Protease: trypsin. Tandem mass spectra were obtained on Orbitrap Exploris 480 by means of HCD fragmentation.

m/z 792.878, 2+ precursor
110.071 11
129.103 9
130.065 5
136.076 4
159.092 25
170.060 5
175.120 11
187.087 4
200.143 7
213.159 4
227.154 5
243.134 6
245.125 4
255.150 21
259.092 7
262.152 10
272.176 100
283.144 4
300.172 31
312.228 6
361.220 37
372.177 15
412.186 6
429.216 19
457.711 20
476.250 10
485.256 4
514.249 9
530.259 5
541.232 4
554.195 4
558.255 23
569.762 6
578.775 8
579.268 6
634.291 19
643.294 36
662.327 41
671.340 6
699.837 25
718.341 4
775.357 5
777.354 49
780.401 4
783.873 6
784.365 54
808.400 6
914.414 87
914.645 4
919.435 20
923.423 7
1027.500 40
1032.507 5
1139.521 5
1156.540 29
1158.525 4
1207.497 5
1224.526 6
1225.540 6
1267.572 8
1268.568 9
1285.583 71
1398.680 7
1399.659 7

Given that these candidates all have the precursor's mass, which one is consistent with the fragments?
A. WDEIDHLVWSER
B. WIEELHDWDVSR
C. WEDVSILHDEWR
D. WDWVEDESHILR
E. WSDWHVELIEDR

It is B, WIEELHDWDVSR. Matched b and y fragment ions: 3 for A, 23 for B, 3 for C, 3 for D and 3 for E.

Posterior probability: 99%
Explained peaks:
immonium H 110.07
immonium W 159.09
y1 175.12
int(IE) 243.13
y2-NH3 245.13
int(EE) 259.09
y2 262.15
a2 272.18
b2 300.17
y3 361.22
int(IEE) 372.18
b3 429.22
y7 2+ 457.71
y4 476.25
y8 2+ 514.25
a4 530.26
b4 558.26
y9 2+ 578.78
y10-H2O 2+ 634.29
y10 2+ 643.29
y5 662.33
b5 671.34
y11 2+ 699.84
y6 777.35
a6 780.40
precursor-H2O 2+ 783.87
precursor-NH3 2+ 784.37
b6 808.40
y7 914.41
b7 923.42
y8 1027.50
y9-NH3 1139.52
y9 1156.54
b9 1224.53
y10-H2O 1267.57
y10-NH3 1268.57
y10 1285.58
y11 1398.68